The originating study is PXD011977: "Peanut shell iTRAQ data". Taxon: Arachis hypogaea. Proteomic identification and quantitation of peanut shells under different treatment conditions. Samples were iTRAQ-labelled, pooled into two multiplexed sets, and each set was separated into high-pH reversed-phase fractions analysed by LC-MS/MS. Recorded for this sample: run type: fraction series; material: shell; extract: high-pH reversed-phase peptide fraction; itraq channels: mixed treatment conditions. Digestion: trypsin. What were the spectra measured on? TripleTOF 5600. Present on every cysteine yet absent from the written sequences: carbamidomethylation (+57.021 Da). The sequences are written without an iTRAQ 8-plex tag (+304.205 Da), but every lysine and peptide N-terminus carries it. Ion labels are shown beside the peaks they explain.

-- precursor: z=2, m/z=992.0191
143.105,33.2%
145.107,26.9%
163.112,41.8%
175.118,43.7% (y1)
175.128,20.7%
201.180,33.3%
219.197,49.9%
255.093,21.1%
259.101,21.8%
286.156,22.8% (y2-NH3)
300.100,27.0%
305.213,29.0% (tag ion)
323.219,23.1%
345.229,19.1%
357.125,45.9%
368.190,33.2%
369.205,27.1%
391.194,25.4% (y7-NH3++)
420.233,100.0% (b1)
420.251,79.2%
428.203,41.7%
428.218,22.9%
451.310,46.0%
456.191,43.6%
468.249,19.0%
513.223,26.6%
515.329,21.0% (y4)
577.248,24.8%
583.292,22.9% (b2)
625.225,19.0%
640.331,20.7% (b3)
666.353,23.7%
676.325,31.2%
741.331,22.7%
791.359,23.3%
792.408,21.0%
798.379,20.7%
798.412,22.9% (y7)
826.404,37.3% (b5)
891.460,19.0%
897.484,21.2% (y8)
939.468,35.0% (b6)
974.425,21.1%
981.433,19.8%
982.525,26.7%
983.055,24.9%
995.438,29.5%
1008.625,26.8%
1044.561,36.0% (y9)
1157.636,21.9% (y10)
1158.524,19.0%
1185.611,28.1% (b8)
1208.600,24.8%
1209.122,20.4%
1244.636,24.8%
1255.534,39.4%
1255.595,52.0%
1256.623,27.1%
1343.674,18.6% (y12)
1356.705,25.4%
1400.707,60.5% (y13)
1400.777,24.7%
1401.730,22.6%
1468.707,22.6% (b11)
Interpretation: DYGGELFVN[Ammonia-loss]GEIVQR
Estimated probability: 70%
Measured neutral mass: 1982.024 Da